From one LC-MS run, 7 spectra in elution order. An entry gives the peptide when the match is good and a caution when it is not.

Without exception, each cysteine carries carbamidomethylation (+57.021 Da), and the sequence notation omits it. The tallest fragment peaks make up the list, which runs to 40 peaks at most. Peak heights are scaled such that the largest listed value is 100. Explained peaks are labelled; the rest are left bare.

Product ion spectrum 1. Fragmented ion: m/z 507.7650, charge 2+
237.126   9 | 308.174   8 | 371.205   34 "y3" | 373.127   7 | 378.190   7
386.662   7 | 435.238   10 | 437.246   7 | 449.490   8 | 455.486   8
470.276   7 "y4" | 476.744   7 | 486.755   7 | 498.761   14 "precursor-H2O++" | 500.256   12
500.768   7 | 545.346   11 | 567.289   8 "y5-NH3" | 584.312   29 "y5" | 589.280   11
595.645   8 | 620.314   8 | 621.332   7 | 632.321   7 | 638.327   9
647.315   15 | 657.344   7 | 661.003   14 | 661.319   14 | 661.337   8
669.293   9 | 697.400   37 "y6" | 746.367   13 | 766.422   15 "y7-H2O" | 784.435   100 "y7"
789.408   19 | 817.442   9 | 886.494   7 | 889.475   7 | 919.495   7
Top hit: TESLNVSHK
How sure: fairly confident, 95%
Monoisotopic mass: 1013.5142 Da; Mass error: +1.3 ppm; Residues whose order the peaks leave open: T1-E2, S7-K9

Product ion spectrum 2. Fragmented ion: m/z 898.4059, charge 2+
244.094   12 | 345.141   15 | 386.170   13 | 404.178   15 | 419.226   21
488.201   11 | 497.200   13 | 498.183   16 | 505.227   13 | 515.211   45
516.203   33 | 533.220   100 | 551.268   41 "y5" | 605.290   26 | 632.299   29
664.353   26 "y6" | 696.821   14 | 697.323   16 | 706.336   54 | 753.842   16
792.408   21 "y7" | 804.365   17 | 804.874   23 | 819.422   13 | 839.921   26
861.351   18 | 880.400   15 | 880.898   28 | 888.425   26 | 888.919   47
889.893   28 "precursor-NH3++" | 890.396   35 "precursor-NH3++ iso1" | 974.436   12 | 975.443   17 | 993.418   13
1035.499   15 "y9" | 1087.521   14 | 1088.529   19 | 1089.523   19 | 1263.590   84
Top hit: TATNEPM[+15.9949]DQQITDSTK
How sure: fairly confident, 85%
Monoisotopic mass: 1794.7942 Da; Mass error: +1.7 ppm; Residues whose order the peaks leave open: T1-M7, D8-Q9, T12-K16

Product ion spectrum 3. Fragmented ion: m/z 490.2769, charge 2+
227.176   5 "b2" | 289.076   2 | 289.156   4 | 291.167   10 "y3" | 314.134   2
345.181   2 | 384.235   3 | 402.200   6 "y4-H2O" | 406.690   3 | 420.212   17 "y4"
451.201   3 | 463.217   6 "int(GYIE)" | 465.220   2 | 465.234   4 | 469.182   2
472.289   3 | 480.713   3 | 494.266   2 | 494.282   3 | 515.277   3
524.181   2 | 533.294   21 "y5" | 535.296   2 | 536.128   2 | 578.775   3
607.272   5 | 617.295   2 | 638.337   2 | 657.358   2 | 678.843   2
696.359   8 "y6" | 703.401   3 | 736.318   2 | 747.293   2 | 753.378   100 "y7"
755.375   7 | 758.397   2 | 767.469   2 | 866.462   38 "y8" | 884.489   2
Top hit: ILGYIESGK
How sure: confident, 98%
Monoisotopic mass: 978.5386 Da; Mass error: +0.7 ppm; Residues whose order the peaks leave open: S7-K9

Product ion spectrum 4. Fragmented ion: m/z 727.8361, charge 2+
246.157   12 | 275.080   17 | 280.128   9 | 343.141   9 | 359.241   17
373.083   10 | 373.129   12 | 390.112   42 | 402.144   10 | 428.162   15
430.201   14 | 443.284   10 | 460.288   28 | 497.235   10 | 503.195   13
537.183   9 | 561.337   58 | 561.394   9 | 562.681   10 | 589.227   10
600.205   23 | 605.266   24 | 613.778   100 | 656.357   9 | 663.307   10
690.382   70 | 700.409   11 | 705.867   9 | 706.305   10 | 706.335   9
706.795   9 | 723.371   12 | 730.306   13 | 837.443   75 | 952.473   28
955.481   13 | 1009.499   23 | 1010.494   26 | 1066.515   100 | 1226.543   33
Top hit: no peptide assigned

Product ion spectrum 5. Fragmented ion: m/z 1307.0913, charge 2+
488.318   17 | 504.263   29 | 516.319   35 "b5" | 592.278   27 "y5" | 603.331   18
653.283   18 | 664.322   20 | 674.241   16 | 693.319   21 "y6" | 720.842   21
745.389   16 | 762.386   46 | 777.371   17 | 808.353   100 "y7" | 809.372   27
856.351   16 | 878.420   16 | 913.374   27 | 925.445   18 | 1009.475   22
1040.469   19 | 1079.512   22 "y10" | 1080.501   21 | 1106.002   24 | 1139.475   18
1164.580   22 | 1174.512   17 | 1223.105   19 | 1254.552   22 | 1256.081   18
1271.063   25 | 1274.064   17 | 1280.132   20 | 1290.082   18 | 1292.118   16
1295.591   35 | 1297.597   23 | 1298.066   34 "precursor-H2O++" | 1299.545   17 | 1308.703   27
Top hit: LALAFDM[+15.9949]YDYNNSGTIDTNEMAK
How sure: tentative, 60%

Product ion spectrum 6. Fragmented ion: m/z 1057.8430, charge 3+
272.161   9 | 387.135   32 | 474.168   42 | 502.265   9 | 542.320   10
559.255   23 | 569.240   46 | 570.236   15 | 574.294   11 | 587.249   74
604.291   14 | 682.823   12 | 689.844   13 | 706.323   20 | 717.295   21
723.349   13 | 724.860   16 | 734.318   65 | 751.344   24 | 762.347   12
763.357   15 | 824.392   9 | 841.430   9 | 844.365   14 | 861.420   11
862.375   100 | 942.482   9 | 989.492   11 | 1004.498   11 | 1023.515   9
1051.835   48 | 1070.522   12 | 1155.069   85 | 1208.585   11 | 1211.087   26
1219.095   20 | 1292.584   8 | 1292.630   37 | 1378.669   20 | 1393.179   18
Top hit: no confident match
Part of the spectrum fits: CPESLFQPSFLGMEVAGIHETTFNSIMK/3 at m/z 1057.51, with b3 387.135, b4 474.168, b5 587.249, b6 734.318, b7 862.375, y9 1070.522

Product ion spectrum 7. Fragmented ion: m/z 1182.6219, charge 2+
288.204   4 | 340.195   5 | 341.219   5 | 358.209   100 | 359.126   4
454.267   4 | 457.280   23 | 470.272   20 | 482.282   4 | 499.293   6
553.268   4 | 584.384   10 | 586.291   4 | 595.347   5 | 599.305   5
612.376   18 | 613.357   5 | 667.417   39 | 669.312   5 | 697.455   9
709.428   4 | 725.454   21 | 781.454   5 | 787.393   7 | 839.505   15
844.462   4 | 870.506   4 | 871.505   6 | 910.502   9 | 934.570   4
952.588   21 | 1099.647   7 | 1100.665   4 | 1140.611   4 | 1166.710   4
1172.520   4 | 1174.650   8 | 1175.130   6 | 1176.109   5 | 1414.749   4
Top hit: no peptide assigned

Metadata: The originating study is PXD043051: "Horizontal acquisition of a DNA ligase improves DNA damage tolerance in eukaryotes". The biological source of the sample is Adineta vaga. Protease used: trypsin. The mass spectrometer used for acquisition was timsTOF Pro.